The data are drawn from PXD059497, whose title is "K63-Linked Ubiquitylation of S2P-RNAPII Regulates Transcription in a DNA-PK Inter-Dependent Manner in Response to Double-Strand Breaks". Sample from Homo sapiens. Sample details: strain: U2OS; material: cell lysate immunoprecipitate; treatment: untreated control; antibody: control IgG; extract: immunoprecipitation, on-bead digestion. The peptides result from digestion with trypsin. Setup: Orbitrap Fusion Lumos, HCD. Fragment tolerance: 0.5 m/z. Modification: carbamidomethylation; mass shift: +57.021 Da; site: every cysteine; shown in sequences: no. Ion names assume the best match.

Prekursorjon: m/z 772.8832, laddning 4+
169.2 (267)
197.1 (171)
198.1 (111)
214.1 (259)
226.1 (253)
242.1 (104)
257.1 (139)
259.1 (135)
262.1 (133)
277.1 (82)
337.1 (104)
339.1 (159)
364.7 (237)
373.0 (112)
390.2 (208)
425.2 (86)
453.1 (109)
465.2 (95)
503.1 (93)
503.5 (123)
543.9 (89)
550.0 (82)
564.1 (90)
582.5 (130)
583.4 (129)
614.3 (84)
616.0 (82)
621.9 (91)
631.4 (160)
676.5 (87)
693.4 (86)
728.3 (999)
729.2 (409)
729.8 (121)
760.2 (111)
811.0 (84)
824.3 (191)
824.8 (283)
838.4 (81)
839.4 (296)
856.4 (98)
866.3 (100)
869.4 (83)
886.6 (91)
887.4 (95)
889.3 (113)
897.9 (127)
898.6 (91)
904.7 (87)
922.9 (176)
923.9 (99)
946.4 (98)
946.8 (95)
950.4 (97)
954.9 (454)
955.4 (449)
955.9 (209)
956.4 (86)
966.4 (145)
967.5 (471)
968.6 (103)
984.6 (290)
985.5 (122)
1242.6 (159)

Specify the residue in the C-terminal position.
K, that is, lysine.

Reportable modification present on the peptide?
Yes, oxidation on M12.

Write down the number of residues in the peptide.
Number of residues: 25.

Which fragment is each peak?
y3+ +NEK = 390.2; y4+ +L = 503.5; y5+ +Q = 631.4; y6+ +P = 728.3; y6++ = 364.7; y7+ +Q = 856.4; y8+ +Q = 984.6; b2+ +QI = 242.1; b7+ = 886.6; b10+ +KLD = 1242.6; b10++ = 621.9; b12++ +EM[Oxidation] = 760.2; b13++ +E = 824.8; b14++ +F = 897.9; b15++ +N = 954.9; y7-H2O+ = 838.4; y7-NH3+ = 839.4; y8-H2O+ = 966.4; y8-NH3+ = 967.5; b3-H2O+ = 337.1; b7-NH3+ = 869.4; a2+ = 214.1; y6+ M+1 = 729.2; y8-NH3+ M+1 = 968.6; y8+ M+1 = 985.5

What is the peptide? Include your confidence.
QIIRDMEKLDEM[Oxidation]EFNPVQQPQLNEK
Conf.: 98%

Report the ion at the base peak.
It is y6+ at m/z 728.3: the last 6 residues (PQLNEK), charge 1+.